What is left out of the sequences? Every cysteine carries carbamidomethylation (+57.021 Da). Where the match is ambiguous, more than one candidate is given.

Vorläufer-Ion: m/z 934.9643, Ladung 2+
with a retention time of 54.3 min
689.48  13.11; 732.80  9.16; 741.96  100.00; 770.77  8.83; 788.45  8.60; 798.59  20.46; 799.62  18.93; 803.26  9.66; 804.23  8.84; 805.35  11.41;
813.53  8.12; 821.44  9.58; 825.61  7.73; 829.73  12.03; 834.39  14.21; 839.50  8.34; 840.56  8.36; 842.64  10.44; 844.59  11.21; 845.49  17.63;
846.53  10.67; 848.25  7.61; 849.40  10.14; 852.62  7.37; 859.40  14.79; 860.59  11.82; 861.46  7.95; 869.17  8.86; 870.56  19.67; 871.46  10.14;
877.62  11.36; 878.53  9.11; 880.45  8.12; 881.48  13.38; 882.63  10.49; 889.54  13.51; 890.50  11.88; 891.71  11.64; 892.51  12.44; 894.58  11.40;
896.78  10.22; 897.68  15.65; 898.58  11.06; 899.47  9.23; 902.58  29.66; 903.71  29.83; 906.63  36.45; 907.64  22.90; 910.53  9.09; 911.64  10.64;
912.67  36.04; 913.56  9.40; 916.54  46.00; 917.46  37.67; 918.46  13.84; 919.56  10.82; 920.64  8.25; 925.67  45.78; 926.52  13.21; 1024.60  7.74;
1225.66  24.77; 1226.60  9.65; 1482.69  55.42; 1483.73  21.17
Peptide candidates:
#1 SGEIPCPLAVEAFAAHLS: high, 90%
PTMs: only the fixed ones
Monoisotopic mass: 1867.9138 Da
Matched intensity: 25%
Bonds covered: 4 of 17
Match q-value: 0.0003
Residues whose order the peaks leave open: S1-E3, P5-C6, P7-V10, E11-S18
Assignments: 741.96: y14^2; 798.59: y15^2; 845.49: y8; 846.53: y8 13C; 1024.60: b10; 1225.66: y12; 1226.60: y12 13C; 1482.69: y14; 1483.73: y14 13C

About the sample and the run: Experimental condition: run type: standard; material: synthetic tryptic peptide pool. Instrument and fragmentation method: Orbitrap Fusion ETD, CID. Expect fragment mass errors of up to 0.5 m/z. The sample consists of synthetic peptides.